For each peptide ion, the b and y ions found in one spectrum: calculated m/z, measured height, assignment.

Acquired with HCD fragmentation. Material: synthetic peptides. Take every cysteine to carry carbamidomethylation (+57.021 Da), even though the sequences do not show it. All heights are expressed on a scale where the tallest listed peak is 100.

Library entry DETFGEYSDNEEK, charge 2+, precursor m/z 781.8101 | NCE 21
(147.113 5) (y1)
(245.077 38) (b2)
(276.155 6) (y2)
(346.124 47) (b3)
(405.198 4) (y3)
(493.193 8) (b4)
(519.241 6) (y4)
(550.214 9) (b5)
(609.251 15) (y10++)
(634.268 11) (y5)
(659.775 51) (y11++)
(679.257 17) (b6)
(721.300 38) (y6)
(842.320 8) (b7)
(884.363 54) (y7)
(929.352 3) (b8)
(1013.406 22) (y8)
(1044.379 2) (b9)
(1070.427 100) (y9)
(1158.422 1) (b10)
(1217.496 43) (y10)
(1287.465 3) (b11)
(1318.543 17) (y11)
(1416.507 2) (b12)

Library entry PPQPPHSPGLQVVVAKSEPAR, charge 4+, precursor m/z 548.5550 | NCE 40
(172.108 4) (y3++)
(175.119 57) (y1)
(195.113 12) (b2)
(323.171 30) (b3)
(327.672 44) (b6++)
(343.209 63) (y3)
(344.193 12) (y6++)
(371.188 13) (b7++)
(379.711 11) (y7++)
(420.224 33) (b4)
(429.246 11) (y8++)
(448.225 39) (b9++)
(472.251 17) (y4)
(478.780 6) (y9++)
(484.284 8) (y14+++)
(504.767 27) (b10++)
(517.277 26) (b5)
(528.314 5) (y10++)
(559.283 100) (y5)
(568.796 77) (b11++)
(618.330 27) (b12++)
(623.683 8) (y18+++)
(654.336 18) (b6)
(687.378 48) (y6)
(725.922 16) (y14++)
(741.368 25) (b7)
(758.416 72) (y7)
(857.484 63) (y8)
(886.494 7) (y17++)
(956.552 32) (y9)
(1008.526 7) (b10)
(1055.621 12) (y10)
(1183.679 8) (y11)

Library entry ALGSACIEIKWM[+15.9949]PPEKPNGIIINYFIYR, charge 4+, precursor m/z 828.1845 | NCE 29
(175.119 19) (y1)
(185.128 60) (b2)
(242.150 22) (b3)
(329.182 14) (b4)
(381.203 11) (y5++)
(400.219 9) (b5)
(451.266 10) (y3)
(494.766 19) (y7++)
(598.335 27) (y4)
(694.368 8) (y17+++)
(737.365 8) (b13++)
(741.909 13) (y12++)
(756.394 13) (y18+++)
(761.398 23) (y5)
(802.376 14) (b8)
(812.432 17) (b22+++)
(875.441 58) (y6)
(914.460 13) (b16++)
(917.496 22) (y22+++)
(967.530 68) (y16++)
(970.840 30) (y23+++)
(988.525 47) (y7)
(994.519 20) (y24+++)
(1042.536 77) (y26+++)
(1043.555 100) (b10)
(1048.519 13) (b19++)
(1101.609 21) (y8)
(1134.088 17) (y18++)
(1482.810 15) (y12)

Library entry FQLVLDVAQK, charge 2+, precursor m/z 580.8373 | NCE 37
(147.113 10) (y1)
(275.171 18) (y2)
(276.134 100) (b2)
(346.208 39) (y3)
(389.218 20) (b3)
(445.277 29) (y4)
(488.287 1) (b4)
(560.304 21) (y5)
(673.388 34) (y6)
(716.398 1) (b6)
(772.456 26) (y7)
(885.540 32) (y8)
(1013.599 1) (y9)

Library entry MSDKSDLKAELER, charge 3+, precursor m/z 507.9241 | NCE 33
(175.119 17) (y1)
(219.080 10) (b2)
(304.162 5) (y2)
(309.166 1) (y5++)
(332.634 1) (b6++)
(334.107 3) (b3)
(373.214 21) (y6++)
(417.246 20) (y3)
(429.756 37) (y7++)
(453.223 2) (b8++)
(462.202 3) (b4)
(487.269 2) (y8++)
(488.742 5) (b9++)
(530.785 15) (y9++)
(546.288 25) (y4)
(549.234 3) (b5)
(553.263 1) (b10++)
(594.833 25) (y10++)
(617.325 100) (y5)
(652.346 22) (y11++)
(664.261 32) (b6)
(695.862 70) (y12++)
(745.420 15) (y6)
(777.345 8) (b7)
(858.504 6) (y7)
(905.440 1) (b8)
(973.531 5) (y8)
(1060.563 9) (y9)

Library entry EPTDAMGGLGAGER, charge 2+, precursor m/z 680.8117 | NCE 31
(175.119 6) (y1)
(227.103 1) (b2)
(304.162 1) (y2)
(328.150 1) (b3)
(361.183 6) (y3)
(424.208 1) (y9++)
(432.220 4) (y4)
(443.177 1) (b4)
(459.727 1) (y10++)
(489.242 22) (y5)
(514.214 3) (b5)
(602.326 8) (y6)
(616.290 6) (y13++)
(645.255 1) (b6)
(659.347 19) (y7)
(716.369 100) (y8)
(847.409 54) (y9)
(918.446 21) (y10)
(1033.473 13) (y11)
(1134.521 11) (y12)
(1231.574 1) (y13)

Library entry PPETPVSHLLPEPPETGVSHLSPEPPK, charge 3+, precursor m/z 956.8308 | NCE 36
(147.113 8) (y1)
(195.113 7) (b2)
(244.166 40) (y2)
(324.155 36) (b3)
(341.218 100) (y3)
(423.211 59) (b8++)
(425.203 21) (b4)
(479.753 24) (b9++)
(567.314 22) (y5)
(621.324 7) (b6)
(654.346 8) (y6)
(708.356 37) (b7)
(786.407 49) (y15++)
(845.415 34) (b8)
(958.499 22) (b9)
(991.521 10) (y9)
(1071.583 20) (b10)
(1474.754 7) (y14)

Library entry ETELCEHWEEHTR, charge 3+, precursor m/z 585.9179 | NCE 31
(175.119 12) (y1)
(231.098 5) (b2)
(276.167 5) (y2)
(413.226 11) (y3)
(429.199 4) (y6++)
(497.728 31) (y7++)
(542.268 19) (y4)
(562.249 17) (y8++)
(633.255 12) (b5)
(642.265 100) (y9++)
(671.311 22) (y5)
(698.807 53) (y10++)
(763.328 34) (y11++)
(813.852 9) (y12++)
(857.390 31) (y6)
(994.449 11) (y7)

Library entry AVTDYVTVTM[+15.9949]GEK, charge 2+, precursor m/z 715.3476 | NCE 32
(147.113 20) (y1)
(171.113 54) (b2)
(272.160 6) (b3)
(333.177 7) (y3)
(387.187 12) (b4)
(550.251 21) (b5)
(581.260 43) (y5)
(680.328 29) (y6)
(781.376 100) (y7)
(880.444 73) (y8)
(1043.508 32) (y9)
(1158.535 20) (y10)
(1259.582 35) (y11)

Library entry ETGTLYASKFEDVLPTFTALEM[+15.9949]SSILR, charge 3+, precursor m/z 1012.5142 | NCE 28
(175.119 39) (y1)
(231.098 6) (b2)
(288.203 37) (y2)
(389.167 11) (b4)
(401.287 18) (y3)
(482.760 4) (y8++)
(488.319 23) (y4)
(502.251 21) (b5)
(575.351 31) (y5)
(642.337 7) (y11++)
(665.314 12) (b6)
(671.812 34) (b12++)
(721.346 13) (b13++)
(722.387 46) (y6)
(736.351 11) (b7)
(741.387 71) (y13++)
(777.888 6) (b14++)
(797.929 9) (y14++)
(823.383 6) (b8)
(826.414 4) (b15++)
(851.429 75) (y7)
(950.472 4) (b17++)
(951.478 11) (b9)
(964.513 70) (y8)
(969.498 6) (y17++)
(1035.550 64) (y9)
(1098.547 7) (b10)
(1136.598 63) (y10)
(1227.589 12) (b11)
(1267.646 7) (y22++)
(1283.666 27) (y11)
(1342.616 27) (b12)
(1384.714 16) (y12)
(1441.685 24) (b13)
(1481.767 100) (y13)
(1554.769 42) (b14)
(1594.851 5) (y14)

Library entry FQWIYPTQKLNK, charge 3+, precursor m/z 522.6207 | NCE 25
(147.113 1) (y1)
(261.156 1) (y2)
(276.134 43) (b2)
(414.751 15) (y7++)
(462.214 5) (b3)
(496.282 26) (y8++)
(552.824 12) (y9++)
(575.298 2) (b4)
(630.393 3) (y5)
(645.864 100) (y10++)
(709.893 6) (y11++)
(710.375 4) (b11++)
(731.441 2) (y6)
(738.361 2) (b5)
(828.494 24) (y7)
(991.557 18) (y8)
(1104.641 1) (y9)

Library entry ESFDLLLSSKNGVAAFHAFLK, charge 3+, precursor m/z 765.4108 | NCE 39
(147.113 77) (y1)
(217.082 43) (b2)
(260.197 53) (y2)
(381.719 12) (y6++)
(407.265 71) (y3)
(452.756 11) (y8++)
(478.302 80) (y4)
(479.177 34) (b4)
(592.261 18) (b5)
(615.361 84) (y5)
(646.330 24) (b12++)
(651.870 13) (y12++)
(695.385 13) (y13++)
(705.345 15) (b6)
(731.383 12) (b14++)
(738.902 16) (y14++)
(762.430 54) (y6)
(795.444 12) (y15++)
(833.467 45) (y7)
(904.504 100) (y8)
(1003.572 14) (y9)
(1060.594 54) (y10)
(1174.637 53) (y11)
(1302.732 11) (y12)
(1476.796 14) (y14)